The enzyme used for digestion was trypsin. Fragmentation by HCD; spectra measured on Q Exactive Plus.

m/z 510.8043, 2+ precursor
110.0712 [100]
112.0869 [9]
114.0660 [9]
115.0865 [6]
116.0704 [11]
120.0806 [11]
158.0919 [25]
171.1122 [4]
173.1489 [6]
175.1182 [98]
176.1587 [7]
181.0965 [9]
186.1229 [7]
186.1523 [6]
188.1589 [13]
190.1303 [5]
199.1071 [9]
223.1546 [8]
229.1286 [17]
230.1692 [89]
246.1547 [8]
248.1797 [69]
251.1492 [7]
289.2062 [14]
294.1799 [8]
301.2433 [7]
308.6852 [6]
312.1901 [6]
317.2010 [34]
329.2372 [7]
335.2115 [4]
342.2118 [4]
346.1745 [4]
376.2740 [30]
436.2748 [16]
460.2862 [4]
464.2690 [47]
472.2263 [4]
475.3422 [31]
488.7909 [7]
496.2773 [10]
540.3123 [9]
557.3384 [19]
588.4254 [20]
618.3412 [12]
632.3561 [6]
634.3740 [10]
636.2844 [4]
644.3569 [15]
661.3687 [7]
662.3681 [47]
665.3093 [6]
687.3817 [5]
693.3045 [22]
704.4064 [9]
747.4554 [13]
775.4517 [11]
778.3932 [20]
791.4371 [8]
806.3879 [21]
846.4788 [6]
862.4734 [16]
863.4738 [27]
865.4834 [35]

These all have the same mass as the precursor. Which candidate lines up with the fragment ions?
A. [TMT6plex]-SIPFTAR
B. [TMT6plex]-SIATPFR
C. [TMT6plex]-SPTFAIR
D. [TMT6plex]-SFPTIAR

Answer: D, [TMT6plex]-SFPTIAR. Ion types: b and y; matched: 6 for A, 4 for B, 5 for C and 9 for D.

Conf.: confident, 99%
Labelled peaks: 175.12 is y1+, 246.15 is y2+, 460.29 is y4+, 557.34 is y5+, 704.41 is y6+, 317.20 is b1+, 464.27 is b2+, 662.37 is b4+, 775.45 is b5+, 158.09 is y1-NH3+, 229.13 is y2-NH3+, 342.21 is y3-NH3+, 540.31 is y5-NH3+, 687.38 is y6-NH3+, 644.36 is b4-H2O+, 289.21 is a1+, 436.27 is a2+, 634.37 is a4+, 747.46 is a5+, 294.18 is internal PTI-H2O, 312.19 is internal PTI, 346.17 is internal FPT, 112.09 is Imm-R-NH3, 120.08 is Imm-F, 230.17 is whole tag